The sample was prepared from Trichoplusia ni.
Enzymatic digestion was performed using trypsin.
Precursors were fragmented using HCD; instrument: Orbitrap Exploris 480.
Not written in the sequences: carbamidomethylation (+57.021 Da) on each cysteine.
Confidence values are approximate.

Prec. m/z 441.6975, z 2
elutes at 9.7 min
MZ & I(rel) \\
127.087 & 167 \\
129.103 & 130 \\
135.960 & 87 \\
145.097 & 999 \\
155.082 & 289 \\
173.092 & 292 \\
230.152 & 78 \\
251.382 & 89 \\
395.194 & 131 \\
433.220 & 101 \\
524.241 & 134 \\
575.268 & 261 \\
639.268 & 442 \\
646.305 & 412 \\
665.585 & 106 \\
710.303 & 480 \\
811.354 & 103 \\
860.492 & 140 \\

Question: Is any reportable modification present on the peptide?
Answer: Yes, it has oxidation on M6.

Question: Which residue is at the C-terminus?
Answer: K (lysine).

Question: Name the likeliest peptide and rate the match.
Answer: ATADEM[Oxidation]TK
Certainty: firm, 99%

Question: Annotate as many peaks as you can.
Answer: y3 (395.194), y4 (524.241), y5 (639.268), y6 (710.303), y7 (811.354), b2 (173.092), y1-H2O (129.103), y2-H2O (230.152), y5-CH4SO (575.268), y6-CH4SO (646.305), b2-H2O (155.082), a2 (145.097)

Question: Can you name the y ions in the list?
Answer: y3, y4, y5, y6 and y7.

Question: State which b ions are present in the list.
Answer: b2.